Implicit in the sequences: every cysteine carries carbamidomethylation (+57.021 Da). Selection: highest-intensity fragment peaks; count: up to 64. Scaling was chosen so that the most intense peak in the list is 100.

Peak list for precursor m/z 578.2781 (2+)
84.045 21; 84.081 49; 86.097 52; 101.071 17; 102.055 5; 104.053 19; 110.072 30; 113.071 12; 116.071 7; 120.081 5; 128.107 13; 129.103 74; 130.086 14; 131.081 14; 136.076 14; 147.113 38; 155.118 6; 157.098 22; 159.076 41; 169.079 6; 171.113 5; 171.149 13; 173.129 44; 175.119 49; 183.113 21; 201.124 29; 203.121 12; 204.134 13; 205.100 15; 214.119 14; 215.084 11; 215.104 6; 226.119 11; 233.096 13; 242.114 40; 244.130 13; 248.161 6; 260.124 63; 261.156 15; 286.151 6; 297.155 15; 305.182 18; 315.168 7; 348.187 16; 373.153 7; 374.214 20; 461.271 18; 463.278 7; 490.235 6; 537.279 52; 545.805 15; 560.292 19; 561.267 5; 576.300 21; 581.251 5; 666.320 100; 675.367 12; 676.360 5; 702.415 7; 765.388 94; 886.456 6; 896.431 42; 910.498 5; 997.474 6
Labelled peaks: {"84.05": "immonium E-18", "101.07": "immonium Q", "102.06": "immonium E", "104.05": "immonium M", "131.08": "a2", "136.08": "immonium Y", "159.08": "b2", "175.12": "y1", "205.10": "int. TM-28", "215.08": "int. TM-18", "233.10": "int. TM", "242.11": "b3-18", "260.12": "b3", "286.15": "y2-17", "373.15": "b4-18", "374.21": "y3", "490.24": "b5", "537.28": "y4", "666.32": "y5", "765.39": "y6", "896.43": "y7", "997.47": "y8"}
Top hit: TGTMVEYAQR
ID confidence: near certain
Mods: none
Precursor mass error: +2.3 ppm
Matched intensity: 48%
Bonds covered: 7 of 9
Taxon: Myxococcus xanthus
Stretches of unproven order: T1-G2, A8-Q9

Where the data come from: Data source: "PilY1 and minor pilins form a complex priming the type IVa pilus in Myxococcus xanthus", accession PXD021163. This one is from Myxococcus xanthus DK 1622. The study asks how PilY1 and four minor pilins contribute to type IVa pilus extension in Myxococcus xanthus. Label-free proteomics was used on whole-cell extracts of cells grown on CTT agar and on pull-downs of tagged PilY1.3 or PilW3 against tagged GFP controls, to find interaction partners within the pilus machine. Sample conditions: strain: DK1622 derivative. Protease for the digest: trypsin. The peptides were measured on Q Exactive.